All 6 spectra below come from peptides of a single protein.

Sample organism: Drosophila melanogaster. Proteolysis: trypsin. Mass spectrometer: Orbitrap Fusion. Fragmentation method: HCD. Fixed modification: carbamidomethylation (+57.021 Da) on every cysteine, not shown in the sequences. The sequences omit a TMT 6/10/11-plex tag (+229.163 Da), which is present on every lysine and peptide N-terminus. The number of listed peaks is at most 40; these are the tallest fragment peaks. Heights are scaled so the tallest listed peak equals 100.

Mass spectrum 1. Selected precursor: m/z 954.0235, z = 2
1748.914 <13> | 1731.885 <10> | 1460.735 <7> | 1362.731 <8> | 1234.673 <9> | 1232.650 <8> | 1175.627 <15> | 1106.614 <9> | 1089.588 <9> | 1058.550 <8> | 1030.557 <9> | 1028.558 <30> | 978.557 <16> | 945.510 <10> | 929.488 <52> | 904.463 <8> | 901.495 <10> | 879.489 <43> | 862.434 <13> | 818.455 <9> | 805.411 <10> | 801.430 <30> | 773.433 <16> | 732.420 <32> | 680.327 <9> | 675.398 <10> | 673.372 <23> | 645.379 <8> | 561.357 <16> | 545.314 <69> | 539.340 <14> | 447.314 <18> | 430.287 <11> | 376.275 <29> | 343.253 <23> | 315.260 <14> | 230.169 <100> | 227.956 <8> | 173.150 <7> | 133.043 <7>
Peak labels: 230.17 intact tag, 545.31 b3+, 929.49 b6+, 879.49 y6+, 732.42 y5+, 1028.56 b7+, 801.43 b5+, 376.28 y1+, 343.25 b1+, 673.37 b4+, 447.31 y2+, 561.36 y3+, 773.43 a5+, 978.56 y7+, 1175.63 b8+, 315.26 a1+, 430.29 b2+, 901.50 a6+, 675.40 y4+, 945.51 prec-NH3++, 1089.59 y8-NH3+, 1106.61 y8+, 1234.67 y9+, 645.38 a4+, 1232.65 b9+, 1362.73 y10+, 1460.74 b11+
Best hit: ISDQQQVFGNNAK (99%)

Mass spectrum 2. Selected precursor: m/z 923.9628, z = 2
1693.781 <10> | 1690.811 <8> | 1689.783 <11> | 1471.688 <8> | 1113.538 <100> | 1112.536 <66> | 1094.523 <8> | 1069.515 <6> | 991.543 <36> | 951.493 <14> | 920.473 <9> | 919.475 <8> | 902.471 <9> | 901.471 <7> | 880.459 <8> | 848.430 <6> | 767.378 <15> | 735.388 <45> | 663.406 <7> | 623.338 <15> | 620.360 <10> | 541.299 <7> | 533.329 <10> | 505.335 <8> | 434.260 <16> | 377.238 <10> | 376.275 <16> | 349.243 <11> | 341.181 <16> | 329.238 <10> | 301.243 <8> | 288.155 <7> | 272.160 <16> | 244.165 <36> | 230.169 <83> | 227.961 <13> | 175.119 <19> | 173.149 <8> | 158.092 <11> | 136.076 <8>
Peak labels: 230.17 intact tag, 1112.54 y9+, 735.39 b5+, 175.12 y1+, 434.26 b2+, 158.09 y1-NH3+, 349.24 a1+, 377.24 b1+, 620.36 b4+, 533.33 b3+, 920.47 b7+ isotope, 505.34 a3+, 1094.52 y9-H2O+, 136.08 imm Y, 919.48 b7+
Best hit: FGVSDPSPYTQTYR (99%)

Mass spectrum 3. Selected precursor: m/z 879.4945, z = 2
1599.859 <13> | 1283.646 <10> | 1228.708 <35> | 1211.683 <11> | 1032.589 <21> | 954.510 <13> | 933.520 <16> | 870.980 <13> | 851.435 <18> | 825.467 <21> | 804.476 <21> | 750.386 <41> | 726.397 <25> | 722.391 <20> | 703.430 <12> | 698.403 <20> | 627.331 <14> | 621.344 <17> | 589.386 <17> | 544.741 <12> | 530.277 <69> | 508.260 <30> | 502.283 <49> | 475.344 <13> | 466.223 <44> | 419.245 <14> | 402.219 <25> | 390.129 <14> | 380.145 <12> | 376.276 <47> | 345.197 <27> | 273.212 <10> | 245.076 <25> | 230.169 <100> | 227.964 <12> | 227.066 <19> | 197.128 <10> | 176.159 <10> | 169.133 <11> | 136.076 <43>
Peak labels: 230.17 intact tag, 530.28 b3+, 502.28 a3+, 376.28 y1+, 1228.71 y9+, 345.20 b1+, 726.40 b5+, 402.22 b2+, 804.48 y5+, 825.47 b6+, 1032.59 y7+, 698.40 a5+, 589.39 y3+, 933.52 y6+, 627.33 b4+, 954.51 b7+, 870.98 prec-NH3++, 475.34 y2+, 703.43 y4+, 169.13 internal-PV-CO, 1211.68 y9-NH3+, 197.13 internal-PV, 1283.65 b10+
Best hit: DGQPVVETNNVK (99%)

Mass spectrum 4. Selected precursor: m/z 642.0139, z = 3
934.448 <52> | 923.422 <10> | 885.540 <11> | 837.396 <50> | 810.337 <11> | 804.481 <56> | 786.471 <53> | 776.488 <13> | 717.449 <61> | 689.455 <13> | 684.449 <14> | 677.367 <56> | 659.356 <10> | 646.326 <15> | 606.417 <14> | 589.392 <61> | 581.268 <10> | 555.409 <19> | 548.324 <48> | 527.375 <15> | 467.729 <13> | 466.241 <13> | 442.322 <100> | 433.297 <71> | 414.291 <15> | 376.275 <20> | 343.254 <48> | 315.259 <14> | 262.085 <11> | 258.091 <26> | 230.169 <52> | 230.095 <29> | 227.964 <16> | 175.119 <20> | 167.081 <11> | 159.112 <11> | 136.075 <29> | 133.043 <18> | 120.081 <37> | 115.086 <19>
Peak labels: 442.32 b2+, 433.30 y2+, 717.45 b4+, 589.39 b3+, 804.48 b5+, 677.37 y4+, 786.47 b5-H2O+, 934.45 y6+, 230.17 intact tag, 837.40 y5+, 343.25 b1+, 548.32 y3+, 120.08 imm F, 230.10 internal-PC-CO, 258.09 internal-PC, 376.28 y1+, 133.04 imm C(cam), 315.26 a1+, 776.49 a5+, 467.73 y6++, 689.46 a4+, 885.54 b6-H2O+, 659.36 y4-H2O+
Best hit: LVFQSVSPCEDGK (99%)

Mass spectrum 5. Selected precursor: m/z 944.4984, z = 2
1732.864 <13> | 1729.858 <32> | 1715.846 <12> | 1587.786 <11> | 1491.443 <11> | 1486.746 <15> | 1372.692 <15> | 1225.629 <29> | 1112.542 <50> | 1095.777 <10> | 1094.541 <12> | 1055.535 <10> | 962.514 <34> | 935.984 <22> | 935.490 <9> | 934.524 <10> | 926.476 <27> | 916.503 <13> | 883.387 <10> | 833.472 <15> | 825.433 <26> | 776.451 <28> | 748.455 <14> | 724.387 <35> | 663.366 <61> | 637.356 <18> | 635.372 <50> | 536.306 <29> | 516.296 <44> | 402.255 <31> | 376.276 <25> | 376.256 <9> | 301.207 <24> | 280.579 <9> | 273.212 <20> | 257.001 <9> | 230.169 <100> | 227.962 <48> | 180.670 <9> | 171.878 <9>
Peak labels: 230.17 intact tag, 663.37 b4+, 1112.54 y8+, 635.37 a4+, 516.30 b3+, 724.39 y4+, 962.51 b7+, 402.26 b2+, 1225.63 y9+, 536.31 y2+, 776.45 b5+, 926.48 y6+, 825.43 y5+, 376.28 y1+, 301.21 b1+, 935.98 prec-NH3++, 273.21 a1+, 637.36 y3+, 833.47 b6+, 1486.75 y11+, 1372.69 y10+, 748.46 a5+, 1094.54 y8-H2O+, 1587.79 y12+, 934.52 a7+, 935.49 prec-H2O++
Best hit: ATNFIGETTSTCK (99%)

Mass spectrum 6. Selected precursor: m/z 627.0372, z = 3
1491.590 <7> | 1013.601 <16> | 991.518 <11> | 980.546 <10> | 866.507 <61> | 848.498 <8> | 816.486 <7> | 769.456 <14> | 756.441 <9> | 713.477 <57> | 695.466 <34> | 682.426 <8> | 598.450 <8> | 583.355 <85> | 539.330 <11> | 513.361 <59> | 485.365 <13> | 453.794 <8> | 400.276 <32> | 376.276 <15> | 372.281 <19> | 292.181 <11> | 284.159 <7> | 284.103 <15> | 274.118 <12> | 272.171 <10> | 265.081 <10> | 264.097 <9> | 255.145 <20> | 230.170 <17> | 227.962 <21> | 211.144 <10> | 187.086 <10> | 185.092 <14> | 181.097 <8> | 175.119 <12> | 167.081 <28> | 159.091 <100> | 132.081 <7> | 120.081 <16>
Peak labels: 159.09 imm W, 583.36 y5+, 866.51 y8+, 513.36 b3+, 713.48 b5+, 695.47 b5-H2O+, 400.28 b2+, 167.08 internal-PS-H2O, 255.15 y2-NH3+, 372.28 a2+, 230.17 intact tag, 1013.60 b7+, 769.46 y7+, 185.09 internal-PS, 485.37 a3+, 175.12 y1+, 274.12 internal-SW, 292.18 y5++, 272.17 y2+, 980.55 y9+, 211.14 internal-PL, 848.50 y8-H2O+, 682.43 y6+, 284.16 internal-PSV
Best hit: GLLLSWNPSVPLTPR (99%)

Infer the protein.
Protein Obscurin (Obsc, A8DYP0).